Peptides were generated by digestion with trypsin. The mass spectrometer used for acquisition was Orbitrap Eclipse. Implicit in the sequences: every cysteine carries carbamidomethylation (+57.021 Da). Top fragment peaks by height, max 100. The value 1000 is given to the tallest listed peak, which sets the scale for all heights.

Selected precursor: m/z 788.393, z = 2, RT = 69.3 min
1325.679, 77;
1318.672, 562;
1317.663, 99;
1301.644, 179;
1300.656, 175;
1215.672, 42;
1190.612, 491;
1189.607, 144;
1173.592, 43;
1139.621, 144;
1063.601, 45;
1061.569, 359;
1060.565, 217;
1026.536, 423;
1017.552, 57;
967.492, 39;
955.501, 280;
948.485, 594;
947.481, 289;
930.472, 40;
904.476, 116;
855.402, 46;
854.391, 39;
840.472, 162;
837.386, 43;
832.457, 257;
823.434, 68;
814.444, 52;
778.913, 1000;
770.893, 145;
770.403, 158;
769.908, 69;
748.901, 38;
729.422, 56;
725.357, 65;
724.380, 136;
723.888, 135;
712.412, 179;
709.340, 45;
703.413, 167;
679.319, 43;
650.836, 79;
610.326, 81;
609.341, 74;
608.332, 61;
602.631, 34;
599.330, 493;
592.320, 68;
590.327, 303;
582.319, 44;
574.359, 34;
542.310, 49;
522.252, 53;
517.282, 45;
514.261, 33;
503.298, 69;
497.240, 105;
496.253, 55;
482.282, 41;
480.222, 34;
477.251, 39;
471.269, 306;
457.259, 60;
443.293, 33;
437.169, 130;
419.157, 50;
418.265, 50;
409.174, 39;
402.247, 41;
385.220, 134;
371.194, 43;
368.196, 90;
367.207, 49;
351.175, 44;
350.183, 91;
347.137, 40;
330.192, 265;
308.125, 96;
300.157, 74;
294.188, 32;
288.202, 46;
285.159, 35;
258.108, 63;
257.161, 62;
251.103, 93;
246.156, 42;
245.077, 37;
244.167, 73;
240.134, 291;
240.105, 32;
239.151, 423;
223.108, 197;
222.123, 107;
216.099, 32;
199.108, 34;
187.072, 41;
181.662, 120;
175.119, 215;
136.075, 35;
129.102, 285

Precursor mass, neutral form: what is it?
1574.771 Da = 2 × (m/z − 1.00728).

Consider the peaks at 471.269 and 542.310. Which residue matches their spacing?
Peak-to-peak difference 71.041; matches alanine (A), residue mass 71.037.

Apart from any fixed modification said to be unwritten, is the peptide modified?
No, there is none to report.

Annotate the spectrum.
{"y1": 175.119, "y2": 246.156, "y5": 471.269, "y6": 542.310, "y7": 599.330, "y8": 712.412, "y9": 840.472, "y10": 955.501, "y11": 1026.536, "y12": 1139.621, "y14": 1325.679, "b2": 251.103, "b3": 308.125, "b4": 437.169, "y9-NH3": 823.434, "b4-H2O": 419.157, "a2": 223.108, "a4": 409.174, "internal GEI": 300.157, "internal GEIA": 371.194, "Y immonium": 136.075}

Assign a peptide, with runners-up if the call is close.
1) SYGEIADQIGAPGAAR | 0.99
Probably mixed in: QKQELDEISTNIR (2+, m/z 787.41): b2 257.161, y2 288.202, b3 385.220, y3 402.247, y4 503.298, b4 514.261, y5 590.327, y6 703.413, y7 832.457, y8 947.481, y9 1060.565, y10 1189.607, y11 1317.663